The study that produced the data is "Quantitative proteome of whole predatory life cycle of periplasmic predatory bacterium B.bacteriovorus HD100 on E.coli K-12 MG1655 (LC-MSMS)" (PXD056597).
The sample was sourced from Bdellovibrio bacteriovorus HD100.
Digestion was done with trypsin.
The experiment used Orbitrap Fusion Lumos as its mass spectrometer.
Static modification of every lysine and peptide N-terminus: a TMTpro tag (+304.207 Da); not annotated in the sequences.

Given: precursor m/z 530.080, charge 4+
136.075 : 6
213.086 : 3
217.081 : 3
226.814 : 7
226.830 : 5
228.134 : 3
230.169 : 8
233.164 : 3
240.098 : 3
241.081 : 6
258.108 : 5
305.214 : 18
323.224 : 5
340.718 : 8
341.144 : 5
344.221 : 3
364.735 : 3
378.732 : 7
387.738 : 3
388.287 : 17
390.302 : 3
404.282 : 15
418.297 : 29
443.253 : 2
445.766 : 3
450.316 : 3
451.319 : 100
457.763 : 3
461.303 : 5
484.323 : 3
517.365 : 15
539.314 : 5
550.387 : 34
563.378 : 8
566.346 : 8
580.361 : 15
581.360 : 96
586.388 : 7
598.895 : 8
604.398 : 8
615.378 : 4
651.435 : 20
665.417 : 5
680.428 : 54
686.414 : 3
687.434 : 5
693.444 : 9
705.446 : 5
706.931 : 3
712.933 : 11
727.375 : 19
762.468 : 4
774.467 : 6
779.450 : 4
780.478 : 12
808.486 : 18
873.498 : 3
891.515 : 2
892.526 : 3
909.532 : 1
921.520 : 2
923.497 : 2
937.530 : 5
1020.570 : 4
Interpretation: VLSTSEAKLEK
Confidence in the match: 75%
Other possibilities: VLSTSEAKIEK (confidence 20%)
I/L variants: identical fragment masses.
Observed mass: 2116.291 Da
Ions assigned under the best match: 451.319: y1, 580.361: y2, 693.444: y3, 563.378: y4 2+, 598.895: y5 2+, 706.931: y7 2+, 404.282: b1, 517.365: b2, 604.398: b3, 705.446: b4, 921.520: b6, 712.933: b8 2+, 586.388: b3-H2O, 687.434: b4-H2O, 774.467: b5-H2O, 305.214: whole tag